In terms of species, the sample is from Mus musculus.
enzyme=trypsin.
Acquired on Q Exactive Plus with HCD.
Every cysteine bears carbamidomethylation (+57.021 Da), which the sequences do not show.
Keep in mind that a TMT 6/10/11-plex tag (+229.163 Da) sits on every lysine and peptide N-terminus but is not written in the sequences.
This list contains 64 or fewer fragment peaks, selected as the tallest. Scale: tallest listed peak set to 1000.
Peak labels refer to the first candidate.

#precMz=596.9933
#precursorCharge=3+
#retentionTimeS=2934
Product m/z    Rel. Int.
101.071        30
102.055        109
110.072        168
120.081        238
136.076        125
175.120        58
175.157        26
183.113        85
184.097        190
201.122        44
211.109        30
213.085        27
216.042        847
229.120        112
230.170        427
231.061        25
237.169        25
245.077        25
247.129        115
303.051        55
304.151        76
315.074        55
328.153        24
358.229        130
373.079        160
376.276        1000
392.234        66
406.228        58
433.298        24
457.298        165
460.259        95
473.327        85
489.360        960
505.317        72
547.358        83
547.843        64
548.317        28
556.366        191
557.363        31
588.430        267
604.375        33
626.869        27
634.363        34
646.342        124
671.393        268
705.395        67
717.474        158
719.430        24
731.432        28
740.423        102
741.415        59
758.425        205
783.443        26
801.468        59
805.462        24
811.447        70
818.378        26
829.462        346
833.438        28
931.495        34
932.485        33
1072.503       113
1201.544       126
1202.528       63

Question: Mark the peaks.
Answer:
376.276	y1+ +K
489.360	y2+ +I
588.430	y3+ +V
717.474	y4+ +E
358.229	b1+ +Q
457.298	b2+ +V
556.366	b3+ +V
671.393	b4+ +D
758.425	b5+ +S
829.462	b6+ +A
1201.544	b8+ +Y(ph)E
811.447	b6-H2O+
801.468	a6+
201.122	int. EV-CO
211.109	int. EV-H2O
229.120	int. EV
315.074	int. AY(ph)
373.079	int. Y(ph)E
101.071	Imm-Q
102.055	Imm-E
136.076	Imm-Y
216.042	Imm-Y(ph)
230.170	intact tag

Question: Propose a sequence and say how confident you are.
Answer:
1) QVVDSAY(ph)EVIK [90%]

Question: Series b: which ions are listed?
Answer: b1, b2, b3, b4, b5, b6 and b8.